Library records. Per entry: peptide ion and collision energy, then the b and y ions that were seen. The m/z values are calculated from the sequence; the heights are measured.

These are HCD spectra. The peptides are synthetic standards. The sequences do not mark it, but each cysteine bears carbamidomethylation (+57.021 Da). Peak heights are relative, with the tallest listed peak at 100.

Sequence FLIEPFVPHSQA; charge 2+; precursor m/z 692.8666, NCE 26
261.160 66 b2
305.146 1 y3
374.244 21 b3
441.727 34 y8²⁺
503.286 15 b4
506.248 2 y9²⁺
539.257 61 y5
562.790 1 y10²⁺
600.339 1 b5
638.326 6 y6
747.408 1 b6
785.394 3 y7
846.476 3 b7
882.447 100 y8
1011.489 24 y9
1124.573 20 y10
1237.658 1 y11

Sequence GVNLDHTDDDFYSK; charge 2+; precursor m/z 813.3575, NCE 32
136.074 71 immonium Y
147.113 32 y1
157.097 26 b2
234.145 100 y2
271.140 69 b3
384.224 7 b4
397.208 39 y3
499.251 4 b5
541.723 2 b10²⁺
544.277 33 y4
564.236 21 y9²⁺
621.749 10 y10²⁺
636.310 21 b6
659.304 18 y5
678.291 9 y11²⁺
735.313 27 y12²⁺
737.358 10 b7
774.330 12 y6
784.847 2 y13²⁺
852.385 8 b8
889.357 17 y7
967.412 12 b9
990.405 35 y8
1082.438 49 b10
1127.464 37 y9
1229.507 45 b11
1242.491 35 y10
1355.575 9 y11
1392.570 19 b12
1469.618 5 y12
1479.602 5 b13

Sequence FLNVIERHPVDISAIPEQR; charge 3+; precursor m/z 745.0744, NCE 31
175.119 19 y1
261.160 41 b2
265.140 7 y4²⁺
303.178 51 y2
375.203 55 b3
432.220 1 y3
457.259 1 y8²⁺
474.271 17 b4
505.283 15 b8²⁺
529.273 100 y4
553.809 8 b9²⁺
603.343 25 b10²⁺
612.833 13 y11²⁺
642.357 25 y5
660.857 65 b11²⁺
681.362 5 y12²⁺
713.394 40 y6
717.399 13 b12²⁺
759.413 24 y13²⁺
760.915 16 b13²⁺
796.433 18 b14²⁺
800.426 83 y7
823.934 33 y14²⁺
852.975 8 b15²⁺
872.499 23 b7
880.476 86 y15²⁺
913.510 57 y8
930.010 36 y16²⁺
987.032 96 y17²⁺
1009.558 57 b8
1028.537 65 y9
1043.574 8 y18²⁺
1127.605 9 y10
1224.658 15 y11
1320.706 4 b11
1361.717 5 y12

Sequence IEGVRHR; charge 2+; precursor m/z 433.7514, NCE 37
175.119 100 y1
243.134 16 b2
284.177 1 y4²⁺
300.155 12 b3
312.178 24 y2
312.688 48 y5²⁺
377.209 14 y6²⁺
399.224 2 b4
468.279 10 y3
555.325 33 b5
624.369 9 y5
692.384 14 b6
753.411 9 y6

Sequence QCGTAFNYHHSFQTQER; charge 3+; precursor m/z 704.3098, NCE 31
175.119 19 y1
289.096 15 b2
432.220 3 y3
516.747 36 y8²⁺
533.268 16 y4
585.276 32 y9²⁺
661.326 20 y5
666.808 17 y10²⁺
723.829 40 y11²⁺
797.363 80 y12²⁺
808.395 36 y6
832.882 71 y13²⁺
883.406 16 y14²⁺
895.427 98 y7
911.916 100 y15²⁺
991.932 17 y16²⁺
1032.486 85 y8
1169.545 24 y9

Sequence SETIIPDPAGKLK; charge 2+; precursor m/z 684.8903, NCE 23
147.113 2 y1
217.082 7 b2
260.197 2 y2
318.130 19 b3
388.292 1 y3
431.214 48 b4
445.313 1 y4
469.787 5 y9²⁺
544.298 25 b5
576.853 17 y11²⁺
611.838 1 b12²⁺
613.403 24 y6
641.374 1 y12²⁺
728.430 2 y7
756.377 2 b7
825.483 100 y8
938.567 21 y9
1051.651 4 y10
1109.584 1 b11
1152.699 3 y11
1222.668 1 b12

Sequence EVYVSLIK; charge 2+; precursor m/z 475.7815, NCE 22
147.113 16 y1
229.118 20 b2
260.197 11 y2
361.726 60 y6²⁺
373.281 6 y3
392.182 2 b3
460.313 100 y4
559.381 37 y5
722.445 64 y6

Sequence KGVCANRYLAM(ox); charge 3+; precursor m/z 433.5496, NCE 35
166.053 100 y1
186.124 4 b2
223.115 1 b4²⁺
237.090 26 y2
285.192 7 b3
350.174 1 y3
393.706 35 b7²⁺
475.237 39 b8²⁺
516.260 3 b5
531.779 45 b9²⁺
567.298 29 b10²⁺
630.303 2 b6
669.339 1 y5
783.382 2 y6
786.404 2 b7
949.467 3 b8
1062.551 1 b9

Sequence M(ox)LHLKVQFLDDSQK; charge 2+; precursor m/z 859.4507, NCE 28
147.113 12 y1
362.203 48 y3
398.186 47 b3
477.230 24 y4
511.270 31 b4
592.257 26 y5
639.365 23 b5
729.391 100 y12²⁺
738.433 29 b6
786.398 24 b13²⁺
866.492 24 b7
980.468 25 y8
1079.537 47 y9
1207.632 74 y10
1320.716 39 y11
1356.698 21 b11

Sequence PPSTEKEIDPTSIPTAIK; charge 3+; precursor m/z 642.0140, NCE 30
147.113 31 y1
195.113 7 b2
260.197 16 y2
331.234 3 y3
385.190 9 b7²⁺
432.282 3 y4
441.732 15 b8²⁺
464.279 74 y9²⁺
499.245 100 b9²⁺
512.235 12 b5
521.793 4 y10²⁺
529.334 71 y5
547.772 8 b10²⁺
598.296 14 b11²⁺
640.330 14 b6
698.354 13 b13²⁺
729.451 40 y7
769.373 11 b7
797.404 8 b15²⁺
830.498 26 y8
832.923 7 b16²⁺
865.465 9 y16²⁺
882.457 14 b8
913.991 19 y17²⁺
927.551 81 y9
997.484 37 b9
1042.578 14 y10

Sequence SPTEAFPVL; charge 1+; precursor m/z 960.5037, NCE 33
185.092 13 b2
231.170 9 y2
286.140 11 b3
328.223 53 y3
415.182 42 b4
475.292 24 y4
486.219 100 b5
633.288 20 b6
730.341 3 b7
829.409 1 b8